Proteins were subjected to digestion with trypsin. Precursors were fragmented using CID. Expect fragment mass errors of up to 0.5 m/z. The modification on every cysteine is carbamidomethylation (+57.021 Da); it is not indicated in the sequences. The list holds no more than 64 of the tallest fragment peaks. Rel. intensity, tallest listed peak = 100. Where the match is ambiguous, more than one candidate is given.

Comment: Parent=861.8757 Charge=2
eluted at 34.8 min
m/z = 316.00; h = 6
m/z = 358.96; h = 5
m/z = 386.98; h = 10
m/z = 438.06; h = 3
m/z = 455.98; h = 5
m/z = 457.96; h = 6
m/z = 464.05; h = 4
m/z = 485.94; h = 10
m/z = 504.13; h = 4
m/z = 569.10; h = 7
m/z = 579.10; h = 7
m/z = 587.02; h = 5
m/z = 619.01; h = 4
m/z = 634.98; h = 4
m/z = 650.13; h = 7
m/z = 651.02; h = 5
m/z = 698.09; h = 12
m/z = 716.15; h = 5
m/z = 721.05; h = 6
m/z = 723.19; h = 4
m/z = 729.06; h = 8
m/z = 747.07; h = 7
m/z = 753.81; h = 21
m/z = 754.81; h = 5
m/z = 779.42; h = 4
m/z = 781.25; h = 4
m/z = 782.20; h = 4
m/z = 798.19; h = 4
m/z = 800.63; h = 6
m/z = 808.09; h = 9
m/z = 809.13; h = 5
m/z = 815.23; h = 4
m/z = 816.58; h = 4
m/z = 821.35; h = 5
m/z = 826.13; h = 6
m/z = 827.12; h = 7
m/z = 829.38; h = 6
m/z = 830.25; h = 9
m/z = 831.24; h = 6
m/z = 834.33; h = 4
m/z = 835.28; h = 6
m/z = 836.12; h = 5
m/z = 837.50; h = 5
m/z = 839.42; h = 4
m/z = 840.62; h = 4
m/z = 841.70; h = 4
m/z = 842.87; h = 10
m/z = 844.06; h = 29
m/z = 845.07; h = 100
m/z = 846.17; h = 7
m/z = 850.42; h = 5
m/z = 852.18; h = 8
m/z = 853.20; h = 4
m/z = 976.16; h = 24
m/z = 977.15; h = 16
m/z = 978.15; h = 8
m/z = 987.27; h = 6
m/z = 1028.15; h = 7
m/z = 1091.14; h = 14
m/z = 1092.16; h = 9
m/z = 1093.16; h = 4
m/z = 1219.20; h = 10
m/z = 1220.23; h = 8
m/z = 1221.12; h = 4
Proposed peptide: EM[Oxidation]GAVQDPASAADMASR (very strong)
Chemical formula: C67H111N21O28S2
Calculated mass: 1721.7349 Da
Error: +1.1 ppm
Explained intensity: 37%
Neutral mass: 1721.737 Da
Peaks accounted for:
m/z = 316.00; h = 6; ion = unassigned
m/z = 358.96; h = 5; ion = unassigned
m/z = 386.98; h = 10; ion = b4-H2O
m/z = 438.06; h = 3; ion = unassigned
m/z = 455.98; h = 5; ion = unassigned
m/z = 457.96; h = 6; ion = unassigned
m/z = 464.05; h = 4; ion = y4
m/z = 485.94; h = 10; ion = b5-H2O
m/z = 504.13; h = 4; ion = b5
m/z = 569.10; h = 7; ion = unassigned
m/z = 579.10; h = 7; ion = y5
m/z = 587.02; h = 5; ion = unassigned
m/z = 619.01; h = 4; ion = unassigned
m/z = 634.98; h = 4; ion = unassigned
m/z = 650.13; h = 7; ion = y6
m/z = 651.02; h = 5; ion = unassigned
m/z = 698.09; h = 12; ion = unassigned
m/z = 716.15; h = 5; ion = unassigned
m/z = 721.05; h = 6; ion = y7
m/z = 723.19; h = 4; ion = unassigned
m/z = 729.06; h = 8; ion = b7-H2O
m/z = 747.07; h = 7; ion = b7
m/z = 753.81; h = 21; ion = unassigned
m/z = 754.81; h = 5; ion = unassigned
m/z = 779.42; h = 4; ion = unassigned
m/z = 781.25; h = 4; ion = unassigned
m/z = 782.20; h = 4; ion = unassigned
m/z = 798.19; h = 4; ion = unassigned
m/z = 800.63; h = 6; ion = unassigned
m/z = 808.09; h = 9; ion = y8
m/z = 809.13; h = 5; ion = y8 M+1
m/z = 815.23; h = 4; ion = unassigned
m/z = 816.58; h = 4; ion = unassigned
m/z = 821.35; h = 5; ion = unassigned
m/z = 826.13; h = 6; ion = b8-H2O
m/z = 827.12; h = 7; ion = b8-NH3
m/z = 829.38; h = 6; ion = unassigned
m/z = 830.25; h = 9; ion = unassigned
m/z = 831.24; h = 6; ion = unassigned
m/z = 834.33; h = 4; ion = unassigned
m/z = 835.28; h = 6; ion = unassigned
m/z = 836.12; h = 5; ion = unassigned
m/z = 837.50; h = 5; ion = unassigned
m/z = 839.42; h = 4; ion = unassigned
m/z = 840.62; h = 4; ion = unassigned
m/z = 841.70; h = 4; ion = unassigned
m/z = 842.87; h = 10; ion = unassigned
m/z = 844.06; h = 29; ion = b8
m/z = 845.07; h = 100; ion = unassigned
m/z = 846.17; h = 7; ion = unassigned
m/z = 850.42; h = 5; ion = unassigned
m/z = 852.18; h = 8; ion = unassigned
m/z = 853.20; h = 4; ion = unassigned
m/z = 976.16; h = 24; ion = y10
m/z = 977.15; h = 16; ion = y10 M+1
m/z = 978.15; h = 8; ion = unassigned
m/z = 987.27; h = 6; ion = unassigned
m/z = 1028.15; h = 7; ion = unassigned
m/z = 1091.14; h = 14; ion = y11
m/z = 1092.16; h = 9; ion = y11 M+1
m/z = 1093.16; h = 4; ion = unassigned
m/z = 1219.20; h = 10; ion = y12
m/z = 1220.23; h = 8; ion = y12 M+1
m/z = 1221.12; h = 4; ion = unassigned